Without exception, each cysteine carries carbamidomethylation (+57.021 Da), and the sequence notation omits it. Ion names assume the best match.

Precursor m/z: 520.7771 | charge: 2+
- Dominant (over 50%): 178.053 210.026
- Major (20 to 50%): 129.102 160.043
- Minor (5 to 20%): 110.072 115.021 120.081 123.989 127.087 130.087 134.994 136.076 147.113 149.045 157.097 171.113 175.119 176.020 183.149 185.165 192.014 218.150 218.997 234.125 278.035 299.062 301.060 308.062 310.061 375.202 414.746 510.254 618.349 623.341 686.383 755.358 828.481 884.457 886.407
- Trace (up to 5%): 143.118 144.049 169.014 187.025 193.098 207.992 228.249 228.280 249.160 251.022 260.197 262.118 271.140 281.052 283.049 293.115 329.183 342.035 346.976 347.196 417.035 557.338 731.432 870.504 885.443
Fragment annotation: 147.113 y1 | 218.150 y2 | 347.196 y3 | 510.254 y4 | 623.341 y5 | 884.457 y7 | 157.097 b2 | 271.140 b3 | 130.087 y1-NH3 | 329.183 y3-H2O | 129.102 a2 | 375.202 int(NFI) | 120.081 Imm-F | 136.076 Imm-Y
ID: GVNFIYEAK (0.99)
Modifications: none
Mass error: +5.6 ppm
Cleavages seen: 7 of 8
Precursor neutral mass: 1039.540 Da
Order not shown by the fragments: G1-V2

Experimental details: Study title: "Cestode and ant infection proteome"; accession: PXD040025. Sample origin: Temnothorax nylanderi. The protease here was trypsin. Recorded with HCD fragmentation (instrument: Q Exactive HF).